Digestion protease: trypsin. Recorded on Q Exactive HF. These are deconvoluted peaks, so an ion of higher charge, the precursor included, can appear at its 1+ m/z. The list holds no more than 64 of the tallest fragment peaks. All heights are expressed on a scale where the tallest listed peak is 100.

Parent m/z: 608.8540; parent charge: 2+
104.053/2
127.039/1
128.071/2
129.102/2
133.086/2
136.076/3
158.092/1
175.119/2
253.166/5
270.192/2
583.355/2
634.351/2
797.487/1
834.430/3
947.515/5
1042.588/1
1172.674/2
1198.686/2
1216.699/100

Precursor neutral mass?
Result 1215.693 Da; calc: (m/z − 1.00728) × 2.

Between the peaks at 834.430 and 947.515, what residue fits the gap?
Taking the difference yields 113.085, in agreement with leucine or isoleucine (L/I), residue mass 113.084.

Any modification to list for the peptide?
None.

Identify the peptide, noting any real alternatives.
LRIAETLTGSR
Probability: 99%

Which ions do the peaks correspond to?
175.119  y1
634.351  y6
834.430  y8
947.515  y9
270.192  b2
583.355  b5
797.487  b7
1042.588  b10
158.092  y1-17
253.166  b2-17
1216.699  parent